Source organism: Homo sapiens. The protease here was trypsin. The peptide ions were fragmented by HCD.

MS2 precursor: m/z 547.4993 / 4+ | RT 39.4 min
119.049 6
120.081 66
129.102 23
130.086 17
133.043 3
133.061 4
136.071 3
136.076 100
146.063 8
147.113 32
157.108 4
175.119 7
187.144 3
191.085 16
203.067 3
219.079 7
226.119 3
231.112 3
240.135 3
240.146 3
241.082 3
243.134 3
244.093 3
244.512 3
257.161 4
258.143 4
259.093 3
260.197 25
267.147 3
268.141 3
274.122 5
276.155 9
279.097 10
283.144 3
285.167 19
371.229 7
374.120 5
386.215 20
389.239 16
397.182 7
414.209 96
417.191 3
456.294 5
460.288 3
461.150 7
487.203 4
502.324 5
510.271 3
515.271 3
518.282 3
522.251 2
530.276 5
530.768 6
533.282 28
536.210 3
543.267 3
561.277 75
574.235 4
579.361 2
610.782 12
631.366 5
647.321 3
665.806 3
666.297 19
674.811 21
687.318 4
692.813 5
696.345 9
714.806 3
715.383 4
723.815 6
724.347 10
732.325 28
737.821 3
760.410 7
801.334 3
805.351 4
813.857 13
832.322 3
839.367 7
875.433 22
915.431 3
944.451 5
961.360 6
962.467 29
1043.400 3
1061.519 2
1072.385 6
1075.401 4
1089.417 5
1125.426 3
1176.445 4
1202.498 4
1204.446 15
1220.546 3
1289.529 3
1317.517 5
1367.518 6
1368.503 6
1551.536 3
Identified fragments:
147.11	y(1) +K
260.20	y(2) +L
389.24	y(3) +E
518.28	y(4) +E
647.32	y(5) +E
530.77	y(8)++ +QRE
1220.55	y(9) +C(+57.02)
610.78	y(9)++
674.81	y(10)++ +Q
732.33	y(11)++ +D
813.86	y(12)++ +Y
285.17	b(2) +RQ
414.21	b(3) +E
561.28	b(4) +F
724.35	b(5) +Y
839.37	b(6) +D
129.10	y(1)-H2O
130.09	y(1)-NH3
371.23	y(3)-H2O
522.25	y(8)-NH3++
665.81	y(10)-H2O++
666.30	y(10)-NH3++
723.82	y(11)-NH3++
268.14	b(2)-NH3
397.18	b(3)-NH3
543.27	b(4)-H2O
386.22	a(3)
533.28	a(4)
696.35	a(5)
241.08	int. EE-H2O
243.13	int. EL
244.09	int. DQ
259.09	int. EE
279.10	int. YD
574.24	int. C(+57.02)QRE
120.08	Imm-F
133.04	Imm-C(cam)
136.08	Imm-Y
ID: RQEFYDQC(+57.02)QREEEELK, very high
Molecular formula: C91H139N27O34S; Precursor error: -0.8 ppm; Measured neutral mass: 2185.968 Da; Residues whose order the peaks leave open: R1-Q2, Q9-E11